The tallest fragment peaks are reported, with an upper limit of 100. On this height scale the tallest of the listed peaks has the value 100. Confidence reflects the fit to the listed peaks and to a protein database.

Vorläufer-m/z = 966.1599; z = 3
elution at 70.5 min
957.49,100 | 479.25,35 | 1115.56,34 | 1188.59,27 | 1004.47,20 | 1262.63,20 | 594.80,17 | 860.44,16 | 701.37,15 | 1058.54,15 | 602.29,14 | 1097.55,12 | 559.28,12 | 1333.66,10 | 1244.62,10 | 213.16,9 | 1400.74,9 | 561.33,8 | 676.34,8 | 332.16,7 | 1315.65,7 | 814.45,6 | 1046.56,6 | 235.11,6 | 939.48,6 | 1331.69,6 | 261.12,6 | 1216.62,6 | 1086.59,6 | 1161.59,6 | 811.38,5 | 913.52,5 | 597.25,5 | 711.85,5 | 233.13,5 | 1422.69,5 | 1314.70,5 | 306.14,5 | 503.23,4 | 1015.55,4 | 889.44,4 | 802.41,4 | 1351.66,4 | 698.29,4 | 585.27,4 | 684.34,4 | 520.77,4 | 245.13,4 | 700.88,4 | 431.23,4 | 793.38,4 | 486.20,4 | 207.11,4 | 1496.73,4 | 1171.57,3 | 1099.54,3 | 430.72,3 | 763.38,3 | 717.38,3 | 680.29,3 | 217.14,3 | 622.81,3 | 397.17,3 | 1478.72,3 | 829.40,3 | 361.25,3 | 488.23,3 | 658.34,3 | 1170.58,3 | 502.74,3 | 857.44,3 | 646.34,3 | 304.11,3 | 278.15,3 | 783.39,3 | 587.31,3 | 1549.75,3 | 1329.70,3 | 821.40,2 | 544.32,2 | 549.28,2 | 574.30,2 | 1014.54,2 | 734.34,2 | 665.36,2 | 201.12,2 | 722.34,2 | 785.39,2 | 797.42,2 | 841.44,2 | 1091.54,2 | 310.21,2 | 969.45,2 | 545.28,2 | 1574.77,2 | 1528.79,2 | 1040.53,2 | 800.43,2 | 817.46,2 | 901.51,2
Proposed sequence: VIPYAGNVVTSDIAYAFGTPPSDAETIK, probability 99%
Molecular formula: C132H202N30O43
Theoretical neutral mass: 2895.4542 Da
Mass error: +1.3 ppm
Intensity explained: 62%
Backbone bonds with an ion: 17 of 27
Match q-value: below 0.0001
Fragment annotation:
201.12	internal VT
207.11	internal YA-CO
213.16	b2
233.13	internal PY-CO
235.11	internal YA
261.12	internal PY
304.11	internal TSD
306.14	internal AYA
310.21	b3
332.16	internal PYA
361.25	y3
397.17	internal PPSD
430.72	y8++
431.23	y8++ iso1
479.25	y9++
503.23	internal PYAGN
520.77	y10-H2O++
544.32	b5
549.28	y11-H2O++
561.33	y5
597.25	internal PPSDAE
602.29	internal PYAGNV
622.81	y12-H2O++
658.34	y6-H2O
763.38	y7
797.42	b8-NH3
814.45	b8
860.44	y8
889.44	y17-H2O++
913.52	b9
939.48	y9-H2O
957.49	y9
1040.53	y10-H2O
1058.54	y10
1097.55	y11-H2O
1115.56	y11
1216.62	b12
1244.62	y12-H2O
1262.63	y12
1315.65	y13-H2O
1329.70	b13
1333.66	y13
1400.74	b14
1478.72	y14-H2O
1496.73	y14
1549.75	y15-H2O

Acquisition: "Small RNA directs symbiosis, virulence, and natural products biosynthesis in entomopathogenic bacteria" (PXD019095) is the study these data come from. Derived from Photorhabdus laumondii. The protein sample was treated with trypsin for digestion. Data were collected on Q Exactive.